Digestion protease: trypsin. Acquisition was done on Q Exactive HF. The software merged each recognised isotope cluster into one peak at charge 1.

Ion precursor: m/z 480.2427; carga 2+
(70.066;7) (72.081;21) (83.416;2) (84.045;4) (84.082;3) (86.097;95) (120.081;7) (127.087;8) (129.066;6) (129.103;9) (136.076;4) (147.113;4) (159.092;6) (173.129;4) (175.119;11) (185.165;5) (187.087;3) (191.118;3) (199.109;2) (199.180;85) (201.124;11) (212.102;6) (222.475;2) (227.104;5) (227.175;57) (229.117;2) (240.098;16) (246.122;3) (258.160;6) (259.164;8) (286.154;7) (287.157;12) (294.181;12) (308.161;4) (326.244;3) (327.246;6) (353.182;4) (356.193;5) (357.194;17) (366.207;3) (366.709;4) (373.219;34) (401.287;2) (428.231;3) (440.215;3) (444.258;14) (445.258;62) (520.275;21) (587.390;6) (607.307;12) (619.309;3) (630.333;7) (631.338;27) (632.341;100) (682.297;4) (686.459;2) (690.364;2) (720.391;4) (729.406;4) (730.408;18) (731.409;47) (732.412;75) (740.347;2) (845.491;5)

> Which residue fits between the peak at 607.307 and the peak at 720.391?
The gap comes to 113.084. The residue that fits is leucine or isoleucine (L/I), residue mass 113.084.

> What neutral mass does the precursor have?
958.471 Da, calculated as (m/z − 1.00728) × 2.

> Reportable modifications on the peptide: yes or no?
Yes, the peptide bears cyclisation to pyroglutamate on the N-terminus.

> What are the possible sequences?
(pyro)-QQLSPEFK
Probability correct: 90%

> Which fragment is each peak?
70.066 imm. P; 84.045 a1; 84.082 imm. K-NH3; 86.097 imm. L/I; 120.081 imm. F; 129.103 y1-H2O; 147.113 y1; 212.102 a2; 240.098 b2; 294.181 y2; 353.182 b3; 440.215 b4; 520.275 y4; 607.307 y5; 720.391 y6

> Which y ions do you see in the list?
y1, y2, y4, y5 and y6.